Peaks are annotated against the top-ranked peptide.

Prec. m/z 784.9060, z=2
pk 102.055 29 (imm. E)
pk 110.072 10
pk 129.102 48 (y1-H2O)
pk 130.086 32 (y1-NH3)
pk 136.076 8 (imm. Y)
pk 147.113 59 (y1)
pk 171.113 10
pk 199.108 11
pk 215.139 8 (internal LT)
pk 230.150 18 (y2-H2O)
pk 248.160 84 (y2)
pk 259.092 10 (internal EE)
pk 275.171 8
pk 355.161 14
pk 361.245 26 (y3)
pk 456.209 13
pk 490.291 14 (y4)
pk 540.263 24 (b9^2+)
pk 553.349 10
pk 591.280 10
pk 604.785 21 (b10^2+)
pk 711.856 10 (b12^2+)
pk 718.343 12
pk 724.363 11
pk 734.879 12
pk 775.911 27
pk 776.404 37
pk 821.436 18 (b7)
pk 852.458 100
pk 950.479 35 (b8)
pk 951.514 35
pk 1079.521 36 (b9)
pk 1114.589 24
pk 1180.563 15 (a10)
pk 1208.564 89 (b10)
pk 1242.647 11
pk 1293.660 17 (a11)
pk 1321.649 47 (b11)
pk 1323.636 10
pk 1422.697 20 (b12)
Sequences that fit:
- MGVRTYLEEELTK | confident, 99%
Elemental formula: C68H113N17O23S
Calculated monoisotopic mass: 1567.7916 Da
Intensity explained: 65%
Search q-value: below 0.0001
Precursor neutral mass: 1567.797 Da
Order not shown by the fragments: M1-L7

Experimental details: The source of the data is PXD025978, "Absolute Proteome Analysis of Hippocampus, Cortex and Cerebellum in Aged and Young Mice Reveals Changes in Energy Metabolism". In terms of species, the sample is from Mus musculus. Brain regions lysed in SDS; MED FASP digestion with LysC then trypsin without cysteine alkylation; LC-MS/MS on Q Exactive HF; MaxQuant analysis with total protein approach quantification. Experimental condition: strain: C57BL/10J; extract: SDS lysate, MED FASP LysC and trypsin digest. Peptides were produced with trypsin as the protease. Spectra from Q Exactive HF, fragmentation method HCD.